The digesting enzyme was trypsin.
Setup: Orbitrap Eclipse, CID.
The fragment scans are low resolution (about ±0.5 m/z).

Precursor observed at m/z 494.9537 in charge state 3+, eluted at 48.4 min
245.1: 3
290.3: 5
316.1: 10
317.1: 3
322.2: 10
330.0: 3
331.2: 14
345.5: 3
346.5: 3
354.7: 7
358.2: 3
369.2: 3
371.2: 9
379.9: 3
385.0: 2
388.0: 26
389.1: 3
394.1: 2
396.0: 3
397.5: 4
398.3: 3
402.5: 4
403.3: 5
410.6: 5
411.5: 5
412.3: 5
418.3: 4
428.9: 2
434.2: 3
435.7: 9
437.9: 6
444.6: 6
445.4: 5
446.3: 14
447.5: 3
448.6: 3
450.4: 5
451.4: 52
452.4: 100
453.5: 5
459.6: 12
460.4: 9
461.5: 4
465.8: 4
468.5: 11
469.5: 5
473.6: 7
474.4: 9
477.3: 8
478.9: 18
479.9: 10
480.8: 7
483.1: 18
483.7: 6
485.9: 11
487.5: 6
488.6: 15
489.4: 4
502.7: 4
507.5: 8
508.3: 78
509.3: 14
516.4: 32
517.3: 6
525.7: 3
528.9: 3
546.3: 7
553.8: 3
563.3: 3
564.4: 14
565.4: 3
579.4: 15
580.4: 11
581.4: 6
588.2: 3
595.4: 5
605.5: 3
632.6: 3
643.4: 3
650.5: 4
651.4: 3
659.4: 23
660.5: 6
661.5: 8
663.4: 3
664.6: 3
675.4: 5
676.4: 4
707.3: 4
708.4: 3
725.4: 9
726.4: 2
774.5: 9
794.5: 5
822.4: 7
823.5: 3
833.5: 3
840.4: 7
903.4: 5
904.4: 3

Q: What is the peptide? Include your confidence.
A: {"(+304.21)-YLGSYSGK(+304.21)": 0.90}

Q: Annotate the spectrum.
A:
451.4 → y1
468.5 → b1
488.6 → b6++
508.3 → y2
509.3 → y2 13C
516.4 → b7++
595.4 → y3
725.4 → b4
726.4 → b4 13C

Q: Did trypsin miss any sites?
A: It has none.